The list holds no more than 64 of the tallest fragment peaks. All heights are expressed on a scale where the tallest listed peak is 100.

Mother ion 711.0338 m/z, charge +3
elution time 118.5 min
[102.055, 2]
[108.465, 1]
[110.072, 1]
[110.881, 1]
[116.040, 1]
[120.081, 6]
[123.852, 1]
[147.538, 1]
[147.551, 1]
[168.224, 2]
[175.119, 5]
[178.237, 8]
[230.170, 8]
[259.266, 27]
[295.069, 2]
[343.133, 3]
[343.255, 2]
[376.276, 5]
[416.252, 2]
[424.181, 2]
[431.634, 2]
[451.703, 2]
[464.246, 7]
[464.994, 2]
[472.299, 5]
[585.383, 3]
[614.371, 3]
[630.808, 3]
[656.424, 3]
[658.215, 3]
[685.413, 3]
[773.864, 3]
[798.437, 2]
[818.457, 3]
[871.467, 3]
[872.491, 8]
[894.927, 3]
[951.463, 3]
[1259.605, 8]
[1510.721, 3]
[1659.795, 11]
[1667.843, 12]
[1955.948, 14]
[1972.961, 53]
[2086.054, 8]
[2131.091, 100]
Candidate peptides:
* [+229.1629]-LEIASEFGVNLGADTTSR and a sodium ion in place of a proton (+21.982 Da), position not fixed by the fragments, probability 40%
Ions assigned:
imm(E)	102.055
imm(F)	120.081
y1	175.119
tag ion	230.170
b1	343.255
y4	464.246
b2	472.299
b3	585.383
b4	656.424
y15++	773.864
b6	872.491
y17++	894.927
y12	1259.605
y16	1659.795
b14	1667.843
p	2131.091

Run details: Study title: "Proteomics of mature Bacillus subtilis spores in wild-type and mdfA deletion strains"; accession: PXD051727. Species sampled: Bacillus subtilis PY79. Conditions of this sample: strain: PY79; material: mature spores; extract: high pH reversed-phase peptide fraction; fraction: 4. Proteolysis: trypsin. The peptides were measured on Orbitrap Fusion.